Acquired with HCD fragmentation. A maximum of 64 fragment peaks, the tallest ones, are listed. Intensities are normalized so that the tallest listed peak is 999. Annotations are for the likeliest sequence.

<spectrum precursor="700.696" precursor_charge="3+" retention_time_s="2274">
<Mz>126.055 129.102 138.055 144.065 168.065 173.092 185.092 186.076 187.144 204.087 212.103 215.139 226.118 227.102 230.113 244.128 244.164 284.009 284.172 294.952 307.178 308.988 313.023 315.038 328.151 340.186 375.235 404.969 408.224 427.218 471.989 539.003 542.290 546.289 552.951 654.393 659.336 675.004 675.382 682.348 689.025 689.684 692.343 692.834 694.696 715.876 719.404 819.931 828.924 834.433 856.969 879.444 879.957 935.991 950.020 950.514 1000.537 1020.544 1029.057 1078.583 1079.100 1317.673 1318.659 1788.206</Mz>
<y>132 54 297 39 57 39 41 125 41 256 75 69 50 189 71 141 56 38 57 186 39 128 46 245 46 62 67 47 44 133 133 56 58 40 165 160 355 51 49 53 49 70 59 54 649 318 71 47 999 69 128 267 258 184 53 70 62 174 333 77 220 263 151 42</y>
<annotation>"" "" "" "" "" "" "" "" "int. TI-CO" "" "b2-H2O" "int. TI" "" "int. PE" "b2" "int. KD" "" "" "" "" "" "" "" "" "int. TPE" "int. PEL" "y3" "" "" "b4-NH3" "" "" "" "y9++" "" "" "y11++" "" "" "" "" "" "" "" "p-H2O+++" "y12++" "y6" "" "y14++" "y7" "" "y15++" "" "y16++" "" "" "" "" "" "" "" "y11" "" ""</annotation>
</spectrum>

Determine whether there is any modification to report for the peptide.
The answer is no.

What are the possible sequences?
QTITPELPEEKDKTDSLR
Estimated confidence: 0.99